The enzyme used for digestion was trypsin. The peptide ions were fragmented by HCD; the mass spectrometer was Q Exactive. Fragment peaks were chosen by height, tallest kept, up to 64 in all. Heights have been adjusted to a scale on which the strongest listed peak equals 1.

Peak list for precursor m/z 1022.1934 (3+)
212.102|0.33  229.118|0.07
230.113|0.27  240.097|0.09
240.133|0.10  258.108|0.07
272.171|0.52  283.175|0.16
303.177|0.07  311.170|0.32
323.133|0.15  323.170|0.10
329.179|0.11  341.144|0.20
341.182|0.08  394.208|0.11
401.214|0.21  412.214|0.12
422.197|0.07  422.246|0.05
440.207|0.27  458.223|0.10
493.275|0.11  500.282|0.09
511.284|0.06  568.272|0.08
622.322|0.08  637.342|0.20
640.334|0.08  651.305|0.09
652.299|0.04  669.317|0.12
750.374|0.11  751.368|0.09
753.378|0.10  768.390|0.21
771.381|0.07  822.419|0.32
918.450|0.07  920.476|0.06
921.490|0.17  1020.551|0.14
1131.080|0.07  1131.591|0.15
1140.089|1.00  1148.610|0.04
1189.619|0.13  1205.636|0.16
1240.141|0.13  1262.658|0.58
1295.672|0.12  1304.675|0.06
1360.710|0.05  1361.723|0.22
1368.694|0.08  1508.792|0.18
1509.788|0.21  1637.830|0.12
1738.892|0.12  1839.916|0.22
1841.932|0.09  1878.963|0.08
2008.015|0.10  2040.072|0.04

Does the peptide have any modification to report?
No, none to report.

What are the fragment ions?
272.17 [y2 +PR]; 401.21 [y3 +E]; 500.28 [y4 +V]; 637.34 [y5 +H]; 822.42 [y7 +GQ]; 921.49 [y8 +V]; 1020.55 [y9 +V]; 1148.61 [y10 +Q]; 1205.64 [y11 +G]; 1262.66 [y12 +G]; 1361.72 [y13 +V]; 1508.79 [y14 +F]; 1637.83 [y15 +E]; 1738.89 [y16 +T]; 1839.92 [y17 +T]; 920.48 [y17++]; 2040.07 [y19 +TV]; 1140.09 [y22++ +PAA]; 1189.62 [y23++ +V]; 1240.14 [y24++ +T]; 1368.69 [y26++ +EQ]; 230.11 [b3 +GAT]; 329.18 [b4 +V]; 458.22 [b5 +E]; 1131.59 [y10-NH3]; 1131.08 [y22-H2O++]; 1295.67 [y25-NH3++]; 212.10 [b3-H2O]; 311.17 [b4-H2O]; 440.21 [b5-H2O]; 568.27 [b6-H2O]; 669.32 [b7-H2O]; 768.39 [b8-H2O]; 1841.93 [b19-H2O]; 229.12 [internal VE]; 240.10 [internal EQ-H2O]; 240.13 [internal PAA]; 258.11 [internal EQ]; 341.18 [internal PAAT]; 1509.79 [y14 isotope]

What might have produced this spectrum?
GATVEQTVPAATVTTEFVGGQVVGQHVEPR, 99%

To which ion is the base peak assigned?
Peak at m/z 1140.089, assigned y22++: the last 22 residues (PAATVTTEFVGGQVVGQHVEPR), charge 2+.

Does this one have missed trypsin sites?
None present.

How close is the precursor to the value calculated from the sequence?
Calc. m/z 1022.1948, error -1.4 ppm.

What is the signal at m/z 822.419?
m/z: 822.419 | Ion: y7 | Description: the last 7 residues (GQHVEPR), charge 1+